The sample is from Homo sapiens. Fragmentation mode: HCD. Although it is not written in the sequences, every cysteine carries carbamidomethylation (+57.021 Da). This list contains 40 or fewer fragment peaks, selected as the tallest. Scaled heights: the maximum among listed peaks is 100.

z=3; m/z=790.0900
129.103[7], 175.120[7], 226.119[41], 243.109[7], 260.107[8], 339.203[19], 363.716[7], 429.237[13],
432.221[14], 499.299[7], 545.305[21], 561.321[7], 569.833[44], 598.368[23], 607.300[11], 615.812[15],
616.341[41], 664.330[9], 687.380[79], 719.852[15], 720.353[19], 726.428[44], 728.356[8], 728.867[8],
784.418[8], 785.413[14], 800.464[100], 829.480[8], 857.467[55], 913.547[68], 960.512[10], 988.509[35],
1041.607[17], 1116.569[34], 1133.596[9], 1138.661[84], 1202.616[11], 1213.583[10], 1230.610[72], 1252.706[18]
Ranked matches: {"RQLTVQMMQNPQILAALQER": "99%"}
Modified residues: none
Molecular formula: C100H174N32O30S2
Theoretical neutral mass: 2367.2515 Da
Share of listed intensity explained: 95%
Backbone bonds with an ion: 15 of 19
Taxon: Homo sapiens
Fragment annotation: 175.12 (y1) | 226.12 (internal PQ) | 243.11 (internal QN) | 260.11 (internal QM) | 339.20 (internal PQI) | 363.72 (b6++) | 429.24 (b7++) | 432.22 (y3) | 499.30 (b4) | 545.31 (y4) | 561.32 (y10-NH3++) | 569.83 (y10++) | 598.37 (b5) | 607.30 (b10-NH3++) | 615.81 (b10++) | 616.34 (y5) | 664.33 (b11++) | 687.38 (y6) | 719.85 (b12-NH3++) | 720.35 (b12-NH3++ 13C) | 726.43 (b6) | 784.42 (prec-NH3+++) | 800.46 (y7) | 857.47 (b7) | 913.55 (y8) | 960.51 (b17-NH3++) | 988.51 (b8) | 1041.61 (y9) | 1116.57 (b9) | 1138.66 (y10) | 1202.62 (a10) | 1213.58 (b10-NH3) | 1230.61 (b10) | 1252.71 (y11)